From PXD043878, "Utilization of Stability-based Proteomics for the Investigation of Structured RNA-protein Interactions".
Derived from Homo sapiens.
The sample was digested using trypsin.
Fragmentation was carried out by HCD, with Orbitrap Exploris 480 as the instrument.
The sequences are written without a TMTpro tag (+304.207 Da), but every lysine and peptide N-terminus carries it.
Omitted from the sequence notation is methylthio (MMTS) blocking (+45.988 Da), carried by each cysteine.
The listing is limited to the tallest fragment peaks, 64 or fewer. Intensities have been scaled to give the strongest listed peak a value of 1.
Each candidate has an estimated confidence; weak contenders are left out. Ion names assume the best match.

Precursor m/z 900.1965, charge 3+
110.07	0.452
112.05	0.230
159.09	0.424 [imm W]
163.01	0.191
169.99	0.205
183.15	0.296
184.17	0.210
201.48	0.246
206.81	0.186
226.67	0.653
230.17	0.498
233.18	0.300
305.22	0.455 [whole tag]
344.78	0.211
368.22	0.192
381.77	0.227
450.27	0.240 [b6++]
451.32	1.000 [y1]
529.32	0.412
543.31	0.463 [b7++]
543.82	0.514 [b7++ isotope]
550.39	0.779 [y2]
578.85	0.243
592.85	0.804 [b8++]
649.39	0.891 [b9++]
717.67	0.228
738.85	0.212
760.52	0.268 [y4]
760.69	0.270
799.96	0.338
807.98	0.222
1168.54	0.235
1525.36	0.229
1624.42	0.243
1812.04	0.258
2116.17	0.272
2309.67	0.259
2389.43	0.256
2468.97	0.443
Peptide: RVPAGNWVLIEGVDQPIVK
Est. probability: 90%
Close rivals: none in contention
Calculated mass: 2697.5827 Da
Precursor mass error: -5.6 ppm
Bond coverage: 7 of 18
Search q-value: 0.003
Protein match: 116 kDa U5 small nuclear ribonucleoprotein component (EFTUD2, Q15029)
Protein's organism: Homo sapiens
Residues whose order the peaks leave open: R1-N6, I10-Q15, P16-I17